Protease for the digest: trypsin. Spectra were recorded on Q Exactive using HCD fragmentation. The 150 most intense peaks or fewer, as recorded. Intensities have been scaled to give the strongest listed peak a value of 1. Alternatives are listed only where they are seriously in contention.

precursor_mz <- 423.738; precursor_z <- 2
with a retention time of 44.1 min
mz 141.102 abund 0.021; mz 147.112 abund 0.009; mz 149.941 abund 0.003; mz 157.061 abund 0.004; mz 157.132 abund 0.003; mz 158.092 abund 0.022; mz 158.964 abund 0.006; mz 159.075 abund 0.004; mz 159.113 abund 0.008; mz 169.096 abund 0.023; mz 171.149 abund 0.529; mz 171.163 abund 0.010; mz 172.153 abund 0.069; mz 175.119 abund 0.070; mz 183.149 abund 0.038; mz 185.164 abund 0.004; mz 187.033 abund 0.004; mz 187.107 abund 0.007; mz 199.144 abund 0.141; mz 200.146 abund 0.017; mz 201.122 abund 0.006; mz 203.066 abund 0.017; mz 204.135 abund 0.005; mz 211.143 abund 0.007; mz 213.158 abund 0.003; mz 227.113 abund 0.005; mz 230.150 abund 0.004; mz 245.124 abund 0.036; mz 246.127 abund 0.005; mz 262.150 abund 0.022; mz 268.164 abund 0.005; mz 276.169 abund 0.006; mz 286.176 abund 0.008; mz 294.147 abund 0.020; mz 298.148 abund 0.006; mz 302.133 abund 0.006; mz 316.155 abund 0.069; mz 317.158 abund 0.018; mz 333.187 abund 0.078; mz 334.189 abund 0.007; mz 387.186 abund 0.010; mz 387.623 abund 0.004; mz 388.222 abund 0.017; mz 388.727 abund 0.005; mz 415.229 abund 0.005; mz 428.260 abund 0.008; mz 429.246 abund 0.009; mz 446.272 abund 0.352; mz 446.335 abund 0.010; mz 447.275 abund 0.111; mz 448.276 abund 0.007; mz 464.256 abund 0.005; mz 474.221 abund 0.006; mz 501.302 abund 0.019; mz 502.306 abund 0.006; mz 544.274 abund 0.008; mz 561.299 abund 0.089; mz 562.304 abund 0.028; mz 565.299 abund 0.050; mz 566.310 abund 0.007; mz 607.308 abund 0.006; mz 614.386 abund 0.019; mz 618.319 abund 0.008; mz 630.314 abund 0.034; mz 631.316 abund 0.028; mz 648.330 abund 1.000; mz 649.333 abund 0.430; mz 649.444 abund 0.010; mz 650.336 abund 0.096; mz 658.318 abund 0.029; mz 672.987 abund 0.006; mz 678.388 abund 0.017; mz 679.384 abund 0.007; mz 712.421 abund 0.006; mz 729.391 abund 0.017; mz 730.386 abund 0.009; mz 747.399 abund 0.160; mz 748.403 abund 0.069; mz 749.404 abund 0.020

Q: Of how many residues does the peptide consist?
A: 8 residues.

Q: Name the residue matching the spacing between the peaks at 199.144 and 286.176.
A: Between the peaks lies a gap of 87.032, matching serine (S), for which the residue mass is 87.032.

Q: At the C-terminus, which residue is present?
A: R, that is, arginine.

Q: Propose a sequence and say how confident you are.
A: VVSEVGTR (confidence 99%)

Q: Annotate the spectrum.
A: 158.092 -> y1-NH3; 159.075 -> GT internal; 159.113 -> VS-CO internal; 169.096 -> VS-H2O internal; 171.149 -> a2; 172.153 -> a2 iso1; 175.119 -> y1; 187.107 -> VS internal; 199.144 -> b2; 200.146 -> b2 iso1; 268.164 -> b3-H2O; 276.169 -> y2; 286.176 -> b3; 316.155 -> y6-NH3 2+; 333.187 -> y3; 334.189 -> y3 iso1; 387.186 -> EVGT internal; 415.229 -> precursor-NH3 2+; 544.274 -> y5-NH3; 561.299 -> y5; 562.304 -> y5 iso1; 630.314 -> y6-H2O; 631.316 -> y6-H2O iso1; 648.330 -> y6; 649.333 -> y6 iso1; 650.336 -> y6 iso2; 729.391 -> y7-H2O; 747.399 -> y7; 748.403 -> y7 iso1; 749.404 -> y7 iso2

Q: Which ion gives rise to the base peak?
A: For m/z 648.330, the assignment is y6: the last 6 residues (SEVGTR), charge 1+.

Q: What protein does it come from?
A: PAS domain S-box protein (FQA18_03050, A0A558GE55, Haloferax volcanii), residues 133 to 140 (not unique: other genes encoding it, 1).